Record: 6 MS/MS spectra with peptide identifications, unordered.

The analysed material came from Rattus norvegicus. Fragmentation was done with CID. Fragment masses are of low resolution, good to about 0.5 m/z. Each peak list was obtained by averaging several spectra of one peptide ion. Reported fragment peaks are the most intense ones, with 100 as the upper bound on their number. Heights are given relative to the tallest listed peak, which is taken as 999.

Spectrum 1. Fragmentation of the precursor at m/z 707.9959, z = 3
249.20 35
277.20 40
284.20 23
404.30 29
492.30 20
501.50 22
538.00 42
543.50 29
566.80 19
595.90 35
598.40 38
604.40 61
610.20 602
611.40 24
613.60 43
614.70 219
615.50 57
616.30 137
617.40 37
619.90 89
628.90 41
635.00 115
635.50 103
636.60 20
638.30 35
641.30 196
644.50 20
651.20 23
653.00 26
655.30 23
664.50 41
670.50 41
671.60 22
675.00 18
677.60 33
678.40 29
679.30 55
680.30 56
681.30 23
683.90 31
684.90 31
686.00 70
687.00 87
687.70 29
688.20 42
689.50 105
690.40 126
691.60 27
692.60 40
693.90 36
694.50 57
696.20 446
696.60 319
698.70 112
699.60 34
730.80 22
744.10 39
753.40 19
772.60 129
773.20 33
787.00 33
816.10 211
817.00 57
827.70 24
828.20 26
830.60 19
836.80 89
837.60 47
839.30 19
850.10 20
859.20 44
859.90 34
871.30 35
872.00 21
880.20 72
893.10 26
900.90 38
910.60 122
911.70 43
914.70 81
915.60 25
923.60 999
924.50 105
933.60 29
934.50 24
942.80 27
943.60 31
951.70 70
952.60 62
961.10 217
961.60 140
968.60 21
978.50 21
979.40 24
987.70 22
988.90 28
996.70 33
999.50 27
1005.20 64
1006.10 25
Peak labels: {"y13++": 772.60, "y16++ +SQS": 923.60, "y16+++": 616.30, "b2 +IY": 277.20, "b11++": 635.00, "y16-H2O++": 914.70, "y16-H2O+++": 610.20, "a2": 249.20, "y14++ or b14++": 816.10}
First choice: IYSQSGENIEFMCKPGYR, very high, 99%
PTMs: none
Formula: C93H140N24O29S2
Theoretical neutral mass: 2120.9659 Da
Residues whose order the peaks leave open: I1-Y2, S3-S5, G6-F11, M12-R18

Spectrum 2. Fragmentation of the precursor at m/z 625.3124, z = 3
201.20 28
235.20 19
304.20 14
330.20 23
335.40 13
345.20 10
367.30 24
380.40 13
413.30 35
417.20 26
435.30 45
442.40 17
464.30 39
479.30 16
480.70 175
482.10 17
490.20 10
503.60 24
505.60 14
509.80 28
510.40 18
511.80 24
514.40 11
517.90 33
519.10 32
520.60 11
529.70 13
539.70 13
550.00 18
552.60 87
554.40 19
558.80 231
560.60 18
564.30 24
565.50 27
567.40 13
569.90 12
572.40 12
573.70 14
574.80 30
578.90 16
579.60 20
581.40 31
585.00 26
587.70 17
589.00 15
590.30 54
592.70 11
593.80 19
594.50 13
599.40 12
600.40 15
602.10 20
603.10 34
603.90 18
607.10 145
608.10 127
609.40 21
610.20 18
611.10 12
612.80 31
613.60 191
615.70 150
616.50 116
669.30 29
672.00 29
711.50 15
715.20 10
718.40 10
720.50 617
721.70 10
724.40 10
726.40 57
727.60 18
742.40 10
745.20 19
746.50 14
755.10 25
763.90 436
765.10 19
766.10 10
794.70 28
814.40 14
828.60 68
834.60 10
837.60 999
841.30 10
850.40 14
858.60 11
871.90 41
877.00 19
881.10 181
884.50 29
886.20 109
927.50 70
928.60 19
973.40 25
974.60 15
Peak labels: {"y8": 927.50, "y8++": 464.30, "y10++ +SL": 564.30, "y12++ +SQ": 672.00, "y13++ +P": 720.50, "y13+++": 480.70, "y14++ +S": 763.90, "y15++ +F": 837.60, "y16++ +S": 881.10, "b2 +LS": 201.20, "b4 +FS": 435.30, "b3-H2O": 330.20, "b4-H2O": 417.20, "y8 isotope": 928.60}
First choice: LSFSPSQSLPASQTHMR, very high, 99%
PTMs: none
Formula: C80H128N24O26S
Theoretical neutral mass: 1872.9152 Da
Residues whose order the peaks leave open: S6-Q7, S8-L9, P10-R17

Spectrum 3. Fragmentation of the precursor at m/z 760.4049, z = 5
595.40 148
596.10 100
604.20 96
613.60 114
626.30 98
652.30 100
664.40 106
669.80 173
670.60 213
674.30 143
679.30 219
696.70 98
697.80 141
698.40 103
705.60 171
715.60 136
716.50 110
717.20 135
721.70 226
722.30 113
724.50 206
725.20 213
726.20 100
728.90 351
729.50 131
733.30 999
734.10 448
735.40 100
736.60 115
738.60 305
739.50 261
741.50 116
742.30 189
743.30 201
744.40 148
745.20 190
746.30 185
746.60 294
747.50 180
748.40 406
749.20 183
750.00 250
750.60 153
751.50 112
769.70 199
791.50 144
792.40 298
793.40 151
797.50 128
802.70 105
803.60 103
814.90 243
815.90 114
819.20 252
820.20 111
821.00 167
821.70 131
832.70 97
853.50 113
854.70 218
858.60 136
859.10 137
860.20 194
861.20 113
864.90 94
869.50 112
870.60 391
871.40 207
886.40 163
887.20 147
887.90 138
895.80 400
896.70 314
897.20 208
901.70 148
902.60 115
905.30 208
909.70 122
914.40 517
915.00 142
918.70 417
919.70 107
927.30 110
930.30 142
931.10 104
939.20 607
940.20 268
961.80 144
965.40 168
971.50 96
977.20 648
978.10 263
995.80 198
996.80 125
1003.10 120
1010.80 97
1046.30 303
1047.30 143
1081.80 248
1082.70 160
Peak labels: {"y6": 679.30, "y7 +I": 792.40, "y18++": 939.20, "y20++ +TI": 1046.30, "y28+++": 977.20, "b8 or b25+++": 870.60, "y7 isotope": 793.40}
First choice: KQSKPVTTPEEIAQVATISANGDKDIGNIISDAMKK, very high, 99%
PTMs: none
Formula: C162H277N45O57S
Theoretical neutral mass: 3796.9881 Da
Protein match: 60 kDa heat shock protein, mitochondrial (Hspd1, P63039)
Location: 157-192
Organism: Rattus norvegicus
Residues whose order the peaks leave open: K1-T8, P9-A16, T17-I18, S19-I29, S31-K36

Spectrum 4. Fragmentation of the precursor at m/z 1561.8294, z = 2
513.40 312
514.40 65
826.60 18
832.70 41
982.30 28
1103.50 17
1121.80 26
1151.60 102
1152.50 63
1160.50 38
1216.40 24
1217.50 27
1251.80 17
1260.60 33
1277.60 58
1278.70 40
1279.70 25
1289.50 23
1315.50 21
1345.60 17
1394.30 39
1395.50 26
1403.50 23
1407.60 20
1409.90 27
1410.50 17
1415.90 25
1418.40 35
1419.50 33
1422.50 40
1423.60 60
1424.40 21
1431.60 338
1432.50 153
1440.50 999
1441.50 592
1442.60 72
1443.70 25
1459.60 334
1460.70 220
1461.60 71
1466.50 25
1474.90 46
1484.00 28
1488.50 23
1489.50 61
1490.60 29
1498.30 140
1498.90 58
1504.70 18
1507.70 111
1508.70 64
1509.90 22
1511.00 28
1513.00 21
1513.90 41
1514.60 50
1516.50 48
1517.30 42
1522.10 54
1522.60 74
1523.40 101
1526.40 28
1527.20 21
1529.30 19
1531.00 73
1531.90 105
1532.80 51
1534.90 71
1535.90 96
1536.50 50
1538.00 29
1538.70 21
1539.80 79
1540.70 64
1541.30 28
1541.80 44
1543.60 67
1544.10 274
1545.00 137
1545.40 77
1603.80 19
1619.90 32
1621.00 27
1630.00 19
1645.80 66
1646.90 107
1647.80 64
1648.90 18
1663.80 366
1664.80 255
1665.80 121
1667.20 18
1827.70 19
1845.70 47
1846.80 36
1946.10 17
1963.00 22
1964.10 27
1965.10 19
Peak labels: {"y4": 513.40, "y11": 1277.60, "y14 +C(+57.02)IL": 1663.80, "y17 +ALD": 1963.00, "y27++": 1440.50, "b12": 1160.50, "b15 +ALD": 1459.60, "b18 +C(+57.02)IL": 1845.70, "y14-H2O": 1645.80, "y14-NH3": 1646.90, "a15 or y27-H2O++": 1431.60, "y4 isotope": 514.40, "y11 isotope": 1278.70, "b15 isotope": 1460.70, "y14-NH3 isotope": 1647.80, "y14 isotope": 1664.80, "b18 isotope": 1846.80, "y17 isotope": 1964.10}
First choice: KDGSASGTTLLEALDC(+57.02)ILPPTRPTDKPLR, high, 90%
PTMs: carbamidomethylation on C16
Formula: C134H228N38O45S
Theoretical neutral mass: 3121.6441 Da
Protein match: Elongation factor 1-alpha 1 (Eef1a1, P62630)
Location: 219-247
Organism: Rattus norvegicus
Residues whose order the peaks leave open: K1-D2, G3-E12, A13-D15, C16-L18, P19-D25, K26-R29

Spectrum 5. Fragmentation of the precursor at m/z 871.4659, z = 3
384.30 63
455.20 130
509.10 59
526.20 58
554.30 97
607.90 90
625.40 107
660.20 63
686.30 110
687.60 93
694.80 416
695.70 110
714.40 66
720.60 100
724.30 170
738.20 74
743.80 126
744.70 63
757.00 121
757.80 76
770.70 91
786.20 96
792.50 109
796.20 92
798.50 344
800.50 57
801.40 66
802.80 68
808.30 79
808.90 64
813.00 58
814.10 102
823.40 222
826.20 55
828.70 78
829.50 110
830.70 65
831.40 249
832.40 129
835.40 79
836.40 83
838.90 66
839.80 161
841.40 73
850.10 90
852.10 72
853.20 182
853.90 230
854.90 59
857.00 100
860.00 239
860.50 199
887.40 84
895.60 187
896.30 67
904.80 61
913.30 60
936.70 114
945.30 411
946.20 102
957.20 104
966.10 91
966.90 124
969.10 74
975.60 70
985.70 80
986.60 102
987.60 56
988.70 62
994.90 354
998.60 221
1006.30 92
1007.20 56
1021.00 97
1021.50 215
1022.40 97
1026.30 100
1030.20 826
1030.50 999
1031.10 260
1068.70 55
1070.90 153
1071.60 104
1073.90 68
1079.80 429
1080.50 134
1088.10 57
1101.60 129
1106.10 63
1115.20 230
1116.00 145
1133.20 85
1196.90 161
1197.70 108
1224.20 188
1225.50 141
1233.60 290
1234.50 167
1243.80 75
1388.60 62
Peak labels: {"y6": 687.60, "y7 +N": 801.40, "y9 +NW": 1101.60, "y10++ +I": 607.90, "y12 +SS": 1388.60, "y12++": 694.80, "y14++ +SD": 796.20, "y15++ +A": 831.40, "y16++ +K": 895.60, "y17++ +V": 945.30, "y18++ +V": 994.90, "y19++ +A": 1030.50, "y20++ +V": 1079.80, "y21++ +A": 1115.20, "y22++ +Y": 1196.90, "y22+++": 798.50, "b3 +GYY": 384.30, "b4 +A": 455.20, "b5 +V": 554.30, "b6 +A": 625.40, "b7 +V": 724.30, "b8 +V": 823.40, "b23++": 1233.60}
First choice: GYYAVAVVKASDSSINWNNLKGKK, very high, 99%
PTMs: none
Formula: C118H186N32O35
Theoretical neutral mass: 2611.3758 Da
Protein match: Serotransferrin (Tf, P12346)
Location: 446-469
Organism: Rattus norvegicus
Residues whose order the peaks leave open: G1-Y2, S11-D12, N16-W17, N19-K23

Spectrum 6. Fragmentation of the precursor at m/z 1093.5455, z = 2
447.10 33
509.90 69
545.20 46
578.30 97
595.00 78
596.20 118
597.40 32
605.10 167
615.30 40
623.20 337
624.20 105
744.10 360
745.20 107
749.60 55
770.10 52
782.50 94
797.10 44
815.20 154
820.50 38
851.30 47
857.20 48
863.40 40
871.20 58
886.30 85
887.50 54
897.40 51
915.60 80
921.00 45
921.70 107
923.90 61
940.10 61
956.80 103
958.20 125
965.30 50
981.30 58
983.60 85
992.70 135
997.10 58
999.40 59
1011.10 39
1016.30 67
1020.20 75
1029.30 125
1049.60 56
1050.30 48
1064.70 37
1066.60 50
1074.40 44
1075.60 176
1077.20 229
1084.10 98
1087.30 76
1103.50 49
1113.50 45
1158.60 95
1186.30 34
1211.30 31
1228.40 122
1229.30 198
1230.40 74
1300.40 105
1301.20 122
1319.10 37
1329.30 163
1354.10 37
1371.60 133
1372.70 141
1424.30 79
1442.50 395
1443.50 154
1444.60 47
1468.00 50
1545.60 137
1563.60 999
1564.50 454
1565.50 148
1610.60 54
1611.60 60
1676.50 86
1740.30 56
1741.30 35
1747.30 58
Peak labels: {"y5": 447.10, "y8 +PAE": 744.10, "y9 +A": 815.20, "y10 +A": 886.30, "y14": 1228.40, "y15 +T": 1329.30, "y17 +PH": 1563.60, "y17++": 782.50, "y18 +L": 1676.50, "y20++ +VA": 923.90, "y21++ +D": 981.30, "b5": 509.90, "b6 +L": 623.20, "b8 +PH": 857.20, "b9 +T": 958.20, "b10 +E": 1087.30, "b11 +A": 1158.60, "b12 +A": 1229.30, "b13 +A": 1300.40, "b14 +A": 1371.60, "b15 +A": 1442.50, "b17 +PA": 1610.60, "y17-H2O": 1545.60, "b6-H2O": 605.10, "a6": 595.00, "precursor-H2O++": 1084.10, "b6 isotope": 624.20, "y8 isotope": 745.20, "b12 isotope": 1230.40, "b14 isotope": 1372.70, "b15 isotope": 1443.50, "y17 isotope": 1564.50, "b17 isotope": 1611.60}
First choice: HSDVALPHTEAAAAAPAEATAGK, very high, 99%
PTMs: none
Formula: C93H148N28O33
Theoretical neutral mass: 2185.0764 Da
Protein match: Regulating synaptic membrane exocytosis protein 1 (Rims1, Q9JIR4)
Location: 412-434
Organism: Rattus norvegicus
Residues whose order the peaks leave open: H1-S2, V4-A5, P7-H8, P16-A17, A19-K23